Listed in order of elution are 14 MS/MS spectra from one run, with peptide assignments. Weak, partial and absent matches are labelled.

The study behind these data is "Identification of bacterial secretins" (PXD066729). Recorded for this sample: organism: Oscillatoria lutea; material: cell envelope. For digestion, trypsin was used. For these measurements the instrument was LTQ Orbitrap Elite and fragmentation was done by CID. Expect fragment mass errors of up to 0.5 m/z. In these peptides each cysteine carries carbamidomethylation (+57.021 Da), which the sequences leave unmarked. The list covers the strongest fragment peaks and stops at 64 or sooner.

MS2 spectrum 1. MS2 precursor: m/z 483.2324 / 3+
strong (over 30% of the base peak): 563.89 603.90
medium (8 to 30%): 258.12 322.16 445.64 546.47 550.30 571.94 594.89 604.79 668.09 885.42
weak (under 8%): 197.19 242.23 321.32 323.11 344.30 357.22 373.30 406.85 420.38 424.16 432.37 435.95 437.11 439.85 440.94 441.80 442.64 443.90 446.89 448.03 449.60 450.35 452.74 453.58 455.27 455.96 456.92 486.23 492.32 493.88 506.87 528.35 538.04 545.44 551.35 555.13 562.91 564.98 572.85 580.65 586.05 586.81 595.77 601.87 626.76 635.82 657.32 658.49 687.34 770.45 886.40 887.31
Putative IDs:
* LKN(deam)STSEHIDM(ox)R - confident, 98%
Calculated monoisotopic mass: 1446.6773 Da
Labelled peaks: 242.23 is b2, 322.16 is y2, 357.22 is b3, 437.11 is y3, 445.64 is y11(3+), 545.44 is b5, 546.47 is y9(2+), 550.30 is y4, 551.35 is y4 isotope, 563.89 is b10(2+), 594.89 is y10-18(2+), 603.90 is y10(2+), 668.09 is y11(2+), 687.34 is y5, 885.42 is y7-18

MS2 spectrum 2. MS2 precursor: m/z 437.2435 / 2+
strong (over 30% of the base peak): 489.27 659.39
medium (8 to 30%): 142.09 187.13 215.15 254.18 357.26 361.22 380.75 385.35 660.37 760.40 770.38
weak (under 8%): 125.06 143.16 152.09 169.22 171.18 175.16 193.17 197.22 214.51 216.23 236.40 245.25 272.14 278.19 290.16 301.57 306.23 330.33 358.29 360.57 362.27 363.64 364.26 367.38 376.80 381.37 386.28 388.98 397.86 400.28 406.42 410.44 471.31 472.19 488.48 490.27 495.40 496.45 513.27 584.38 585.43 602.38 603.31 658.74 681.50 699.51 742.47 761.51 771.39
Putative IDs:
* LTGLQAN(deam)R - confident, 99%
Calculated monoisotopic mass: 872.4716 Da
Labelled peaks: 175.16 is y1, 187.13 is a2, 197.22 is b2-18, 215.15 is b2, 245.25 is y4(2+), 254.18 is b3-18, 290.16 is y2, 330.33 is y6(2+), 357.26 is a4, 361.22 is y3, 362.27 is y3 isotope, 380.75 is y7(2+), 385.35 is b4, 386.28 is b4 isotope, 472.19 is y4-17, 489.27 is y4, 490.27 is y4 isotope, 495.40 is b5-18, 513.27 is b5, 602.38 is y5, 603.31 is y5 isotope, 659.39 is y6, 660.37 is y6 isotope, 760.40 is y7, 761.51 is y7 isotope

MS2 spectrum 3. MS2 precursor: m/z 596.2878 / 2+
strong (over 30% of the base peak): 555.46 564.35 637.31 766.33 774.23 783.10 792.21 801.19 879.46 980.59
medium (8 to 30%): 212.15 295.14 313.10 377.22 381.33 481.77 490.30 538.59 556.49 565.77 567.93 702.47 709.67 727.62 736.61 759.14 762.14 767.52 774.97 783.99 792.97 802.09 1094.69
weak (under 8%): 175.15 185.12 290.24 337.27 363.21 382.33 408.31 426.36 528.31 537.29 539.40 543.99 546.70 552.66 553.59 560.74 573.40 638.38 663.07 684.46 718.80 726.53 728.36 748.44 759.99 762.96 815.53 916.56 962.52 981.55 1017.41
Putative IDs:
* PNTIEM(ox)LSDR - confident, 99%
Calculated monoisotopic mass: 1190.5601 Da
Labelled peaks: 175.15 is y1, 212.15 is b2, 290.24 is y2, 295.14 is b3-18, 313.10 is b3, 377.22 is y3, 408.31 is b4-18, 426.36 is b4, 481.77 is y8-18(2+), 490.30 is y4, 537.29 is b5-18, 555.46 is b5, 556.49 is b5 isotope, 637.31 is y5, 638.38 is y5 isotope, 684.46 is b6-18, 702.47 is b6, 748.44 is y6-18, 766.33 is y6, 767.52 is y6 isotope, 815.53 is b7, 879.46 is y7, 962.52 is y8-18, 980.59 is y8, 981.55 is y8 isotope, 1017.41 is b9, 1094.69 is y9

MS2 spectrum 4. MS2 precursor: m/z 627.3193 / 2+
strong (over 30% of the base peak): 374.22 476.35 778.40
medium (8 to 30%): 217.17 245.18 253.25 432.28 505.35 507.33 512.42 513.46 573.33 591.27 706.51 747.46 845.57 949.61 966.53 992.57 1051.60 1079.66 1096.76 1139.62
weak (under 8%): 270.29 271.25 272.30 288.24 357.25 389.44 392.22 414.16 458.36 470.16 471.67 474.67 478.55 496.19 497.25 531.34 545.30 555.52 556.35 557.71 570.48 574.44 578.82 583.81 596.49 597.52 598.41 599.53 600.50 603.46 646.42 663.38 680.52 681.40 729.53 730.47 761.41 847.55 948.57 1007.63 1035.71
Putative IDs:
* PFFDRDSTIR - confident, 99%
Calculated monoisotopic mass: 1252.6200 Da
Labelled peaks: 217.17 is a2, 245.18 is b2, 270.29 is y2-18, 271.25 is y2-17, 288.24 is y2, 374.22 is b3-18 or y6(2+), 389.44 is y3, 392.22 is b3, 458.36 is y4-18, 476.35 is y4, 505.35 is y8(2+), 507.33 is b4, 573.33 is y5-18, 578.82 is y9(2+), 591.27 is y5, 646.42 is b5-17, 663.38 is b5, 729.53 is y6-18, 747.46 is y6, 761.41 is b6-17, 778.40 is b6, 845.57 is y7-17, 847.55 is b7-18, 948.57 is b8-18, 966.53 is b8, 992.57 is y8-17, 1051.60 is a9, 1079.66 is b9, 1139.62 is y9-17

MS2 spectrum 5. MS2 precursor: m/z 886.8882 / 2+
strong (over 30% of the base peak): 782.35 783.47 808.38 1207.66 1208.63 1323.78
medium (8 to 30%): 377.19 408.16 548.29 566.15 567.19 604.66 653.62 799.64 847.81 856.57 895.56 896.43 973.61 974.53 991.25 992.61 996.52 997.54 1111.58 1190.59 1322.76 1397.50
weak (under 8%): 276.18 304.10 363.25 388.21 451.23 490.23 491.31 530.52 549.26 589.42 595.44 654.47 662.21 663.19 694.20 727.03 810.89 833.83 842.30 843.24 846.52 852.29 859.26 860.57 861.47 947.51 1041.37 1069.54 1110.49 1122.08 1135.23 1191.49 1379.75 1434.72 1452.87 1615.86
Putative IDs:
* GTYEDPNTIEM(diox)LSDR - probable, 90%
Calculated monoisotopic mass: 1771.7571 Da
Labelled peaks: 304.10 is b3-18, 377.19 is y3, 451.23 is b4, 490.23 is y4, 548.29 is b5-18, 566.15 is b5, 604.66 is y10(2+), 782.35 is y6, 860.57 is b8-18, 895.56 is y7, 896.43 is y7 isotope, 973.61 is b9-18, 991.25 is b9, 996.52 is y8, 1110.49 is y9, 1190.59 is y10-17, 1191.49 is y10-17 isotope, 1207.66 is y10, 1322.76 is y11, 1379.75 is b12-17, 1434.72 is y12-17

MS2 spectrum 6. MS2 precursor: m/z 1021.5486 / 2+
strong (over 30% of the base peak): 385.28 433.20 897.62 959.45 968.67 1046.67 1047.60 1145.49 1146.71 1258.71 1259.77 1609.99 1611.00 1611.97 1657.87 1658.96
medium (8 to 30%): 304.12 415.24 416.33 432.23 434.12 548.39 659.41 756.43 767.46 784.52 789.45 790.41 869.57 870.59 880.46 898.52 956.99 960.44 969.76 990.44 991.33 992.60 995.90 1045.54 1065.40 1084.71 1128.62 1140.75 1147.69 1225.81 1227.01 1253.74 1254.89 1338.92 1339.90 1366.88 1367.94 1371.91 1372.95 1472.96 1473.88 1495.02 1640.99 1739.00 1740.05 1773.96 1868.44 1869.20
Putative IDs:
* LRDGQTLIVSGIIQDQ(deam)ER - probable, 95%
Calculated monoisotopic mass: 2041.0804 Da
Labelled peaks: 304.12 is y2, 385.28 is b3, 415.24 is y3-18, 433.20 is y3, 434.12 is y3 isotope, 548.39 is y4, 659.41 is y5-17, 756.43 is a7, 767.46 is b7-17, 784.52 is b7, 789.45 is y6, 869.57 is a8, 880.46 is b8-17, 897.62 is b8, 898.52 is b8 isotope, 959.45 is y8, 960.44 is y8 isotope, 1046.67 is y9, 1047.60 is y9 isotope, 1128.62 is y10-17, 1140.75 is b11, 1145.49 is y10, 1225.81 is a12, 1253.74 is b12, 1254.89 is b12 isotope, 1258.71 is y11, 1259.77 is y11 isotope, 1338.92 is a13, 1366.88 is b13, 1371.91 is y12, 1372.95 is y12 isotope, 1472.96 is y13, 1473.88 is y13 isotope, 1495.02 is b14, 1609.99 is b15, 1640.99 is y15-17, 1657.87 is y15, 1739.00 is b16, 1740.05 is b16 isotope

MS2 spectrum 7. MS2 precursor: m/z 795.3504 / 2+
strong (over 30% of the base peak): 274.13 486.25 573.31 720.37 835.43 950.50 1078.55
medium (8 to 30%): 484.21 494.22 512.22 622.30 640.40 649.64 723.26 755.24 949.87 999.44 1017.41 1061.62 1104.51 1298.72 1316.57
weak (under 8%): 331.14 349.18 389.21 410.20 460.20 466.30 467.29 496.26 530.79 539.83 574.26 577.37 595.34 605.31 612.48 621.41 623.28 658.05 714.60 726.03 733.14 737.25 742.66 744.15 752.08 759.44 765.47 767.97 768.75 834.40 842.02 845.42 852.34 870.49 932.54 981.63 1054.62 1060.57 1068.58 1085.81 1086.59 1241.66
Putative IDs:
* SGFGYQN(deam)N(deam)FSPDVR - confident, 99%
Calculated monoisotopic mass: 1588.6794 Da
Labelled peaks: 274.13 is y2 or b3-18, 331.14 is b4-18, 349.18 is b4, 389.21 is y3, 484.21 is a5, 486.25 is y4, 494.22 is b5-18, 512.22 is b5, 539.83 is y9(2+), 573.31 is y5, 574.26 is y5 isotope, 621.41 is y10(2+), 622.30 is b6-18, 640.40 is b6, 649.64 is y11(2+), 720.37 is y6, 723.26 is y12(2+), 737.25 is b7-18, 755.24 is b7, 835.43 is y7, 852.34 is b8-18, 870.49 is b8, 932.54 is y8-18, 950.50 is y8, 999.44 is b9-18, 1017.41 is b9, 1060.57 is y9-18, 1078.55 is y9, 1086.59 is b10-18, 1104.51 is b10, 1241.66 is y10, 1298.72 is y11, 1316.57 is b12

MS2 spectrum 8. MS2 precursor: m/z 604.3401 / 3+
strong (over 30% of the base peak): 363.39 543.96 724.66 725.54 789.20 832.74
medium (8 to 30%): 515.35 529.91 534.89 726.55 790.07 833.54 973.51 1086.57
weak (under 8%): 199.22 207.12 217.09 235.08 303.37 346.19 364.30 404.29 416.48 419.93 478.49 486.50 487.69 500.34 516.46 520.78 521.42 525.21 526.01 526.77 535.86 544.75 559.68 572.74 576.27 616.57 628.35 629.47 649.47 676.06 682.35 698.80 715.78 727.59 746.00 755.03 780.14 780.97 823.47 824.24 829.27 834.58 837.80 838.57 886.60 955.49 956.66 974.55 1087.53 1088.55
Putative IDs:
* FSQ(deam)PRPDGSLPIVLVGK - confident, 99%
Calculated monoisotopic mass: 1809.9989 Da
Labelled peaks: 207.12 is a2, 217.09 is b2-18, 235.08 is b2, 346.19 is b3-18, 363.39 is y7(2+), 515.35 is y5, 516.46 is y5 isotope, 534.89 is b10-18(2+), 543.96 is b10(2+), 628.35 is y6, 629.47 is y6 isotope, 676.06 is y13(2+), 724.66 is y14(2+), 725.54 is y7, 726.55 is y7 isotope, 755.03 is b14(2+), 789.20 is y15(2+), 829.27 is b7, 832.74 is y16(2+), 955.49 is b9-18, 956.66 is b9-18 isotope, 973.51 is b9, 974.55 is b9 isotope, 1086.57 is b10, 1087.53 is b10 isotope

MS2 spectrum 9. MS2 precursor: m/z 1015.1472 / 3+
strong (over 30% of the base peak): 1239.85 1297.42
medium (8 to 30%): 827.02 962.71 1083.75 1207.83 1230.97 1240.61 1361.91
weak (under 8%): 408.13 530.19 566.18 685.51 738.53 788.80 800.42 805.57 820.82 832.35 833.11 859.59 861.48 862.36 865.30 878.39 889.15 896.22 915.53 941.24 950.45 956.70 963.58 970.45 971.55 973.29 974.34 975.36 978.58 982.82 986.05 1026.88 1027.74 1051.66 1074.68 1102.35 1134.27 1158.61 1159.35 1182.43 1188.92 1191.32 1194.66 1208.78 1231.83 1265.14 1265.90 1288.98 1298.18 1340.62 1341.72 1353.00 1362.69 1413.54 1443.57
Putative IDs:
* GTYEDPNTIEM(ox)LSDRFNEN(deam)DLQLIAK - probable, 90%
* GTYEDPNTIEM(ox)LSDRFN(deam)ENDLQLIAK - unlikely, 5%
The site of the modification is ambiguous.
Calculated monoisotopic mass: 3042.4128 Da
Labelled peaks (first sequence): 566.18 is b5, 685.51 is y6, 800.42 is y7, 827.02 is y21(3+), 832.35 is y14(2+), 878.39 is b8, 889.15 is y15(2+), 915.53 is y8, 962.71 is y16(2+) or y24(3+), 1083.75 is y18(2+), 1134.27 is y19(2+), 1158.61 is y10, 1191.32 is y20(2+), 1230.97 is y21-18(2+) or y21-17(2+), 1239.85 is y21(2+), 1297.42 is y22(2+), 1361.91 is y23(2+)

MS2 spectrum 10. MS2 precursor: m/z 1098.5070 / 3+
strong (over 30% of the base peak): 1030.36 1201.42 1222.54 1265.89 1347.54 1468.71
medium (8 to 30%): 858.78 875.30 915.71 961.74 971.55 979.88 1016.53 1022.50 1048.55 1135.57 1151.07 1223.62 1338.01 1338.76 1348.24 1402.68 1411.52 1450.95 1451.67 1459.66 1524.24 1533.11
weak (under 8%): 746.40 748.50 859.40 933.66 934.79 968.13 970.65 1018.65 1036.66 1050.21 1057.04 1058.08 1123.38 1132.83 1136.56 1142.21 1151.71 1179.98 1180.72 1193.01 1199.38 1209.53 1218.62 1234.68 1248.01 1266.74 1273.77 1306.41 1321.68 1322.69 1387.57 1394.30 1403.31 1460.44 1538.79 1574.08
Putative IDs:
* KTQQAEYLNM(ox)IEKYCQGGESAMAVGDLDK - unlikely, 25%
Labelled peaks: 979.88 is y18(2+) or y26(3+), 1048.55 is a9, 1135.57 is y11, 1136.56 is y11 isotope, 1402.68 is b25(2+), 1468.71 is y26(2+), 1533.11 is y27(2+)

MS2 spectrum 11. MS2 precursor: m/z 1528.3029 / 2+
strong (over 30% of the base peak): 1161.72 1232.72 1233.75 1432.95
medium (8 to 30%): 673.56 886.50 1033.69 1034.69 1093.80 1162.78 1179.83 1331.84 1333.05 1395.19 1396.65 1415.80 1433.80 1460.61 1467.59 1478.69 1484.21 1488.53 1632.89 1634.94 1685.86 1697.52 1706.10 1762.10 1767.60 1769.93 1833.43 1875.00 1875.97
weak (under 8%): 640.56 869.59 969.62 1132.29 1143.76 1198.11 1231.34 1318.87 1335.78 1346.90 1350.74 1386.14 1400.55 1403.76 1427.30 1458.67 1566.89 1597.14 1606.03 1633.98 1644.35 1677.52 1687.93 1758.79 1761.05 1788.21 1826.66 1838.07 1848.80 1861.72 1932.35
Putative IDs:
* ALDVGAINDPTLNQSLTVAQFGGVAQGELR picked at isotope +1 - probable, 90%
Calculated monoisotopic mass: 3053.5782 Da
Labelled peaks: 640.56 is b7, 673.56 is y6, 886.50 is y9, 1033.69 is y10, 1034.69 is y10 isotope, 1093.80 is y21(2+), 1143.76 is y11-18, 1161.72 is y11, 1232.72 is y12, 1233.75 is y12 isotope, 1331.84 is y13, 1415.80 is y14-17, 1432.95 is y14, 1433.80 is y14 isotope, 1606.03 is b16-17, 1632.89 is y16, 1633.98 is y16 isotope, 1706.10 is b17-18, 1761.05 is y17, 1875.00 is y18

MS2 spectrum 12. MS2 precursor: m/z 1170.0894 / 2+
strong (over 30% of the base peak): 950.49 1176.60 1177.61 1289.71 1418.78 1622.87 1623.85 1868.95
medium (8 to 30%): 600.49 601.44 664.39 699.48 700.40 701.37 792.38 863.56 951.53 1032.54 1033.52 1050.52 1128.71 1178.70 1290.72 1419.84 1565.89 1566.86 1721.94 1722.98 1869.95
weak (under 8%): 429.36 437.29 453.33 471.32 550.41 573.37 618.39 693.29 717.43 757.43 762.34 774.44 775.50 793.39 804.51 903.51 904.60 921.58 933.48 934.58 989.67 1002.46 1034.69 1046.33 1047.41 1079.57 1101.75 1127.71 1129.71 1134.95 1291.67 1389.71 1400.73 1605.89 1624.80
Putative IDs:
* VGNTVFVGFELPESAQNIVM(diox)R - probable, 85%
Calculated monoisotopic mass: 2338.1627 Da
Labelled peaks: 437.29 is y3, 453.33 is b5-18, 471.32 is b5, 550.41 is y4, 600.49 is b6-18, 601.44 is b6-17, 618.39 is b6, 664.39 is y5, 699.48 is b7-18, 700.40 is b7-17, 701.37 is b7-17 isotope, 717.43 is b7, 757.43 is b8-17, 775.50 is y6-17, 792.38 is y6, 793.39 is y6 isotope, 863.56 is y7, 903.51 is b9-18, 904.60 is b9-17, 921.58 is b9, 933.48 is y8-17, 950.49 is y8, 951.53 is y8 isotope, 1032.54 is b10-18, 1050.52 is b10, 1079.57 is y9, 1176.60 is y10, 1177.61 is y10 isotope, 1289.71 is y11, 1290.72 is y11 isotope, 1389.71 is b13, 1400.73 is y12-18, 1418.78 is y12, 1419.84 is y12 isotope, 1565.89 is y13, 1566.86 is y13 isotope, 1605.89 is y14-17, 1622.87 is y14, 1623.85 is y14 isotope, 1721.94 is y15, 1722.98 is y15 isotope, 1868.95 is y16, 1869.95 is y16 isotope

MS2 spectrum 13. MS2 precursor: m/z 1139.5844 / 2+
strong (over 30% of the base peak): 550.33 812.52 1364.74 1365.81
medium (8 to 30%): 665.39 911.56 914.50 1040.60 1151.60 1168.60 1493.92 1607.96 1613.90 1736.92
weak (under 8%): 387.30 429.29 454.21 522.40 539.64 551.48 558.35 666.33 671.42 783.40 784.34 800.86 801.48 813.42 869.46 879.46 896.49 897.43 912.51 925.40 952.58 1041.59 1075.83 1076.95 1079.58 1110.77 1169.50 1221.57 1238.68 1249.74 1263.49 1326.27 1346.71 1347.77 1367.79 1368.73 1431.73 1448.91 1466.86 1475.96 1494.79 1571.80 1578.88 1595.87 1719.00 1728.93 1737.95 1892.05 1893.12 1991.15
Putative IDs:
* ISLDIENEPVQEVFN(deam)YVLR - confident, 99%
Calculated monoisotopic mass: 2277.1529 Da
Labelled peaks: 387.30 is y3, 429.29 is b4, 550.33 is y4, 551.48 is y4 isotope, 665.39 is y5, 666.33 is y5 isotope, 671.42 is b6, 812.52 is y6, 813.42 is y6 isotope, 896.49 is b8-18, 897.43 is b8-17, 911.56 is y7, 912.51 is y7 isotope, 914.50 is b8, 1040.60 is y8, 1041.59 is y8 isotope, 1110.77 is b10, 1151.60 is y9-17, 1168.60 is y9, 1169.50 is y9 isotope, 1221.57 is b11-17, 1238.68 is b11, 1249.74 is y10-18, 1346.71 is y11-18, 1364.74 is y11, 1365.81 is y11 isotope, 1367.79 is b12, 1368.73 is b12 isotope, 1448.91 is b13-18, 1466.86 is b13, 1475.96 is y12-18, 1493.92 is y12, 1494.79 is y12 isotope, 1595.87 is b14-18, 1607.96 is y13, 1613.90 is b14, 1719.00 is y14-18, 1728.93 is b15, 1736.92 is y14, 1737.95 is y14 isotope, 1892.05 is b16, 1893.12 is b16 isotope, 1991.15 is b17

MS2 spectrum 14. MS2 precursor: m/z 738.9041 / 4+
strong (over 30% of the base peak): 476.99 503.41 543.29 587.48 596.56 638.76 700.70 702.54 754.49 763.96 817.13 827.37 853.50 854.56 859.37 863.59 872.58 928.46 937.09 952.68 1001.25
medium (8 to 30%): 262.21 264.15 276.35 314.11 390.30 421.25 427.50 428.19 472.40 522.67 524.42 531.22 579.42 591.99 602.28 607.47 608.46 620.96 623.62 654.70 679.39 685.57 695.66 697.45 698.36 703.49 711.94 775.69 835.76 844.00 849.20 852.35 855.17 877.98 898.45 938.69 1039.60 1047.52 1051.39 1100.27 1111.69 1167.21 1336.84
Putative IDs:
* ILTDPTLVVQEGETASVQLVQEVLQSR - probable, 90%
Calculated monoisotopic mass: 2951.5815 Da
Labelled peaks: 262.21 is y2, 390.30 is y3, 503.41 is y4, 602.28 is y5, 754.49 is b7, 775.69 is b15-18(2+), 844.00 is y15(2+), 853.50 is b8, 854.56 is b8 isotope, 859.37 is y7, 872.58 is y16(2+), 937.09 is y17(2+), 952.68 is b9, 1001.25 is y18(2+), 1047.52 is b20(2+), 1100.27 is y20(2+), 1111.69 is b21(2+), 1167.21 is b22-18(2+)